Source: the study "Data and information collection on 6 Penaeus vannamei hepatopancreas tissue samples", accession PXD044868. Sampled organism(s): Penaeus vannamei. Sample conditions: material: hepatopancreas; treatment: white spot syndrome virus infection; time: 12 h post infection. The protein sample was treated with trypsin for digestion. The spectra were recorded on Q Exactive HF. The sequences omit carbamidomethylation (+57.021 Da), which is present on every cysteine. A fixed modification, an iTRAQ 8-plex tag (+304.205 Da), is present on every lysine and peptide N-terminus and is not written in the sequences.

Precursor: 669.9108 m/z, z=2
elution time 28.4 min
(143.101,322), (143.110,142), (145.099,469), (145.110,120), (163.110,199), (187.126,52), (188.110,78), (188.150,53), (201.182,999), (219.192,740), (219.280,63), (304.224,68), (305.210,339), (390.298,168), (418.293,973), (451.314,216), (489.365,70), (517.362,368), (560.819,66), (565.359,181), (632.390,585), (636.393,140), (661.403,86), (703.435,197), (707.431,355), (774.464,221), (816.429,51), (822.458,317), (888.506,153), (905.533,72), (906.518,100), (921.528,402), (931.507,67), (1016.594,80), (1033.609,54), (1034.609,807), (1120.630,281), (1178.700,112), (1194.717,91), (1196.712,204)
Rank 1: LVDAANK (confidence 0.99)
Elemental formula: C45[13C]14H103N15[15N]2O17 | Theoretical neutral mass: 1337.8128 Da | Backbone bonds with an ion: 6 of 6 | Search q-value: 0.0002 | Species: Penaeus vannamei | Precursor neutral mass: 1337.807 Da
Explained peaks: 305.21 = cleaved tag, 390.30 = a1, 418.29 = b1, 451.31 = y1, 489.37 = a2, 517.36 = b2, 565.36 = y2, 632.39 = b3, 636.39 = y3, 661.40 = precursor-NH3^2, 707.43 = y4, 774.46 = b5, 822.46 = y5, 888.51 = b6, 921.53 = y6